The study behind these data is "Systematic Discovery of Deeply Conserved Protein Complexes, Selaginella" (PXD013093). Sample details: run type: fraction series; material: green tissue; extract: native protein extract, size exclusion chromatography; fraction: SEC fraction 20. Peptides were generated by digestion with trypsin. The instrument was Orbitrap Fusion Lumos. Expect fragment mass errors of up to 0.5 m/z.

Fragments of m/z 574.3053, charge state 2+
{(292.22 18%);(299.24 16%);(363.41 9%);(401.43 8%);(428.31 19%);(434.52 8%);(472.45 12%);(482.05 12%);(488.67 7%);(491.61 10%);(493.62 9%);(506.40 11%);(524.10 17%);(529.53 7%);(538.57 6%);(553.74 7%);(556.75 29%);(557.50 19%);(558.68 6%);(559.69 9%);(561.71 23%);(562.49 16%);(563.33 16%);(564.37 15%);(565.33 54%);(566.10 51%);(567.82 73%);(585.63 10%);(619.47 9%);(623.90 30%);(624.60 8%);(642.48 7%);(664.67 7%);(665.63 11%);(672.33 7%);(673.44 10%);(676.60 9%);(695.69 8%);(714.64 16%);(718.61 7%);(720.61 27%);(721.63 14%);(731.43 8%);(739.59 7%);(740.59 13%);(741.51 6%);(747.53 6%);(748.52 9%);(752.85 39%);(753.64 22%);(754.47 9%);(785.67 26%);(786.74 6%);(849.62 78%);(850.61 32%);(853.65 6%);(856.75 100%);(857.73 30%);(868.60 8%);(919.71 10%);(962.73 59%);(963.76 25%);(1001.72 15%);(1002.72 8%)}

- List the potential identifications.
  NALETLEMVK
Probability correct: 99%

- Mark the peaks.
  506.40: y4, 619.47: y5, 720.61: y6, 849.62: y7, 962.73: y8, 482.05: y8^2, 299.24: b3, 428.31: b4, 529.53: b5, 642.48: b6, 1001.72: b9, 624.60: b6-H2O, 565.33: precursor-H2O^2, 721.63: y6+i, 850.61: y7+i, 963.76: y8+i, 1002.72: b9+i

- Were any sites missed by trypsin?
  Zero missed sites.

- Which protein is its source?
  Uncharacterized protein (SELMODRAFT_142659, D8R0M2), residues 42 to 51.

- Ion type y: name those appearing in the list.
  y4, y5, y6, y7 and y8.